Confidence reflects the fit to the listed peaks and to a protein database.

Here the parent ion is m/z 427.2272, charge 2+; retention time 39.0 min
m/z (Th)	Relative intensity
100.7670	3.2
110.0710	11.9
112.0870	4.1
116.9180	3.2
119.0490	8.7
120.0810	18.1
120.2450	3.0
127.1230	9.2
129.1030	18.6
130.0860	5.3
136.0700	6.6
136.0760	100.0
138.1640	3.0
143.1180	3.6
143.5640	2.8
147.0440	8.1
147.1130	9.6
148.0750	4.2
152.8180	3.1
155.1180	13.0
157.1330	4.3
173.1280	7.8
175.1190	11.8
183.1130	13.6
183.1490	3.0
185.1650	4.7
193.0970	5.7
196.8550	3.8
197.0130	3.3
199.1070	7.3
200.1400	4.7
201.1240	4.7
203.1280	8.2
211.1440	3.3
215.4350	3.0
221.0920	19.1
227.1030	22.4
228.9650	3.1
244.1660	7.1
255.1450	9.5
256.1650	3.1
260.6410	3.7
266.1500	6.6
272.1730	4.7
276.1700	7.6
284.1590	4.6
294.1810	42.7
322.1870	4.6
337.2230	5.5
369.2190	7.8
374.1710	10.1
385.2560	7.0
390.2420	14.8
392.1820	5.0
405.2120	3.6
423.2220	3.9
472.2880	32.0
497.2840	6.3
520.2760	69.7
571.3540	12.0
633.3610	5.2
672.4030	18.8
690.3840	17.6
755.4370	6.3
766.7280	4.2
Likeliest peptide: YGIPEFK [near certain]
Precursor mass error: +2.0 ppm
Share of listed intensity explained: 54%
Bonds covered: 6 of 6
Source protein: Glutamate synthase [NADPH] small chain (gltD, P9WN19)
Order not fixed by the main ion series: none
Labelled peaks: 120.0810 = imm F, 129.1030 = y1-H2O, 130.0860 = y1-NH3, 136.0760 = imm Y, 147.1130 = y1, 183.1490 = int(IP-CO), 193.0970 = a2, 199.1070 = int(PE-CO), 211.1440 = int(IP), 221.0920 = b2, 227.1030 = int(PE), 260.6410 = y4(2+), 276.1700 = y2-H2O, 294.1810 = y2, 374.1710 = int(PEF), 405.2120 = y3-H2O, 423.2220 = y3, 520.2760 = y4, 633.3610 = y5, 690.3840 = y6

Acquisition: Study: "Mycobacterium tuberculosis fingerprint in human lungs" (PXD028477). The study's record names Homo sapiens and Mycobacterium tuberculosis H37Rv. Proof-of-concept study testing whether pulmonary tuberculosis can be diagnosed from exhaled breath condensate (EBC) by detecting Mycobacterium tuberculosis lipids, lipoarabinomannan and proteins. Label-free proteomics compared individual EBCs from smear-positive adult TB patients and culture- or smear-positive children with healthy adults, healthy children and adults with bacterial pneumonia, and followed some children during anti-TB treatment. The protease here was trypsin. Instrument used: Q Exactive HF-X.